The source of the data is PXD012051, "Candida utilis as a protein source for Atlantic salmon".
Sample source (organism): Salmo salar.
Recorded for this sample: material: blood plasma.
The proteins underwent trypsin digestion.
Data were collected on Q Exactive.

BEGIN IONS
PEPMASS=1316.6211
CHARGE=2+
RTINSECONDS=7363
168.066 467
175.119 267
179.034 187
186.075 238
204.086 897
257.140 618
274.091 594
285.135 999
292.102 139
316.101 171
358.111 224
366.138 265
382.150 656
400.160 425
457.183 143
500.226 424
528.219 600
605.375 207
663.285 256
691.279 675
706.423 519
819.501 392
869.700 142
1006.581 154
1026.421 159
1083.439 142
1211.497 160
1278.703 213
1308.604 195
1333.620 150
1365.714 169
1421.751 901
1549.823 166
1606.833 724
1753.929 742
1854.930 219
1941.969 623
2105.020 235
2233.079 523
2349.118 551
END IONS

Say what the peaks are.
285.135 -> b2, 1421.751 -> y13, 1753.929 -> y16, 1606.833 -> y15, 691.279 -> b6, 382.150 -> b3-H2O, 1941.969 -> y18, 257.140 -> a2, 528.219 -> b5, 2233.079 -> y21, 706.423 -> y6, 400.160 -> b3, 500.226 -> a5, 819.501 -> y7, 175.119 -> y1, 663.285 -> a6, 2105.020 -> y19, 1854.930 -> y17, 605.375 -> y5, 1549.823 -> y14, 1211.497 -> b11, 1026.421 -> b9, 457.183 -> b4, 1083.439 -> b10

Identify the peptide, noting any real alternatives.
HFDGAYSTFGQGSGNTWLTAFVLR - 0.90

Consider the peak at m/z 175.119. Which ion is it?
m/z 175.119 is assigned as y1, that is, the last residue (R), charge 1+.